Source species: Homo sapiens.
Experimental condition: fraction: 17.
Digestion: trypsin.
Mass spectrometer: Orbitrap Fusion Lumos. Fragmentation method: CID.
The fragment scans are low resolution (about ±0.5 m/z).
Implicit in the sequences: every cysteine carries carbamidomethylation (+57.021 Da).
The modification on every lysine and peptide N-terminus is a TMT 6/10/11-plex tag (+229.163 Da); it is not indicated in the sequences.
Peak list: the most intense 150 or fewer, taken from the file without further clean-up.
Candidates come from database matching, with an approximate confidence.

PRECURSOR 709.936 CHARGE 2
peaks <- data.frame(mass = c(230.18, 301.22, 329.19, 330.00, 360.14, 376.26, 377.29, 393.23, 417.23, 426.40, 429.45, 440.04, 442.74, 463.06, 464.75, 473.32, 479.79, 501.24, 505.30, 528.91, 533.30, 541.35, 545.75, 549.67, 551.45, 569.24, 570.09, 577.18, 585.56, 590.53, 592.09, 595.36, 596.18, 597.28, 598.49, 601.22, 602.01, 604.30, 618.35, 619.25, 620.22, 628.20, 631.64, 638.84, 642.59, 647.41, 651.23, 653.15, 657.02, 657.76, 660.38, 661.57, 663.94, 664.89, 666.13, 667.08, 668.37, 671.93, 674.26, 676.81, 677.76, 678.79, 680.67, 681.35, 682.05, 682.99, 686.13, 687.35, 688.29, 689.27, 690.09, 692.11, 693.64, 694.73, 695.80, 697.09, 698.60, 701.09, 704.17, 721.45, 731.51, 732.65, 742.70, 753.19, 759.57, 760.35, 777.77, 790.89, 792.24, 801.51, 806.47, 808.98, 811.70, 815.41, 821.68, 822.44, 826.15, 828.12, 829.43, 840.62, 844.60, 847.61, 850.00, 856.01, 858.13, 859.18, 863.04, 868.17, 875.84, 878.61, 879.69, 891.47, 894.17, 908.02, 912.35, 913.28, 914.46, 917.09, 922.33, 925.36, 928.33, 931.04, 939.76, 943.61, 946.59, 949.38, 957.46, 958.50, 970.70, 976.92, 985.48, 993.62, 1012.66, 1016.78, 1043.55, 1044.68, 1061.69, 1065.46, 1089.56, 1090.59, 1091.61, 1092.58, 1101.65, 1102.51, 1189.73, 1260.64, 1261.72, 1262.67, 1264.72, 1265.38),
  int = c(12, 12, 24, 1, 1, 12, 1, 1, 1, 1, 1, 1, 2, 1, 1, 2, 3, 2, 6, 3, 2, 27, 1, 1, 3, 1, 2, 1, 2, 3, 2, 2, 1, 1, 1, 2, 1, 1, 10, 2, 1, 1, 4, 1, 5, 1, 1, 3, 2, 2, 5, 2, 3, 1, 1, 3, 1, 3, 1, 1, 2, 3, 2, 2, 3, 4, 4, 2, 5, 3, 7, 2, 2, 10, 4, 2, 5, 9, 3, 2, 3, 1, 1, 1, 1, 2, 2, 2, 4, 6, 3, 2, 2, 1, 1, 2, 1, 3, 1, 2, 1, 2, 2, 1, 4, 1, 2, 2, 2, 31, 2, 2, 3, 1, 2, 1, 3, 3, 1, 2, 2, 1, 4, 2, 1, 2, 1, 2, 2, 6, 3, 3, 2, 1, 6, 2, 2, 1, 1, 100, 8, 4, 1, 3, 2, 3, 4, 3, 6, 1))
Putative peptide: VPDFILEK
ID confidence: 99%
Modifications: only the fixed ones | Molecular formula: C62[13C]8H113N11[15N]2O17 | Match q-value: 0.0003 | Protein's organism: Homo sapiens | Measured neutral mass: 1417.857 Da | Order taken from the database: none
Peak annotations:
301.22  a1
329.19  b1
376.26  y1
377.29  y1 isotope
505.30  y2
541.35  b3
618.35  y3
619.25  y3 isotope
660.38  a4
688.29  b4
701.09  precursor-H2O++
731.51  y4
732.65  y4 isotope
801.51  b5
878.61  y5
879.69  y5 isotope
914.46  b6
993.62  y6
1043.55  b7
1044.68  b7 isotope
1090.59  y7
1091.61  y7 isotope